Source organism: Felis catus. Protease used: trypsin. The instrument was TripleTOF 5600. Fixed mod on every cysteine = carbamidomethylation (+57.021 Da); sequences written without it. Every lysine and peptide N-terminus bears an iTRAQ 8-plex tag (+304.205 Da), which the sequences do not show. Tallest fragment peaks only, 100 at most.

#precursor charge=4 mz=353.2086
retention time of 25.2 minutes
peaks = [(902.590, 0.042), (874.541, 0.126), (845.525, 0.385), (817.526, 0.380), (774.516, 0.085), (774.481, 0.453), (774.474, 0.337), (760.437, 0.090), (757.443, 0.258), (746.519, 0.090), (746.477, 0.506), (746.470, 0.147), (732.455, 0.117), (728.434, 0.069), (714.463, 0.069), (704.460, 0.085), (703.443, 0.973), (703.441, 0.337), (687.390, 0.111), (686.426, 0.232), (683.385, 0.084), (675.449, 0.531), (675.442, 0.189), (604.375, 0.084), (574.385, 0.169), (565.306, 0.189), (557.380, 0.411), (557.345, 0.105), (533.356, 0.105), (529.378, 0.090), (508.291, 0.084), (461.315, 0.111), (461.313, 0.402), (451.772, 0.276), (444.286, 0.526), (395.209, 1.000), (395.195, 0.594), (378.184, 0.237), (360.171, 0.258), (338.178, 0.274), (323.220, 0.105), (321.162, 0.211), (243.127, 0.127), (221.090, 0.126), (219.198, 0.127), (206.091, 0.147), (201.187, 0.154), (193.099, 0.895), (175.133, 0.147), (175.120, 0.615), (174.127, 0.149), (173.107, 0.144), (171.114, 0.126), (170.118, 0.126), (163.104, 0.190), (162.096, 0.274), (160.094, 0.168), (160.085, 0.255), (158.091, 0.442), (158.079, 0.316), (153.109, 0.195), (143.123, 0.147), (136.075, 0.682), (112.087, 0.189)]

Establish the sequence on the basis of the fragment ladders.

Since the precursor at m/z 353.2086 has charge 4+, its neutral mass is 1408.805 Da.

Start at 19.018 (water plus a proton) and follow the y series from the C-terminus:
y1 175.120: +156.102 = R
y2 338.178: +163.058 = Y
y3 395.209: +57.031 = G
y4 508.291: +113.082 = L/I
y5 565.306: +57.015 = G
Going from the last y ion to the whole peptide (MH+): 844.51 = a gap that this step does not resolve

b series, read from the N-terminus, starting from a proton (1.007):
b1 461.313: +460.306 = R with the terminal +304.21
b3 703.441: +242.128 = possibly E + L/I (order not shown)
b4 774.481: +71.040 = A
b5 845.525: +71.044 = A

Partial sequence: R[242.128 Da]AAGLGYR. Mass does not tell L from I, so L stands for either.

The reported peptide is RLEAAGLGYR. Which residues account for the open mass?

- LE: calculated 242.127, observed 242.128
Calculated mass 1408.809 Da; observed 1408.805 Da.

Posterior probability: 0.99
Fragment annotation: 112.087 Imm-R-NH3, 136.075 Imm-Y, 158.091 y1-NH3, 171.114 int. GL, 175.120 y1, 193.099 int. GY-CO, 221.090 int. GY, 321.162 y2-NH3, 338.178 y2, 378.184 y3-NH3, 395.209 y3, 451.772 b6^2+, 461.313 b1, 508.291 y4, 557.380 b2-NH3, 565.306 y5, 675.449 a3, 686.426 b3-NH3, 703.441 b3, 757.443 b4-NH3, 774.481 b4, 817.526 a5, 845.525 b5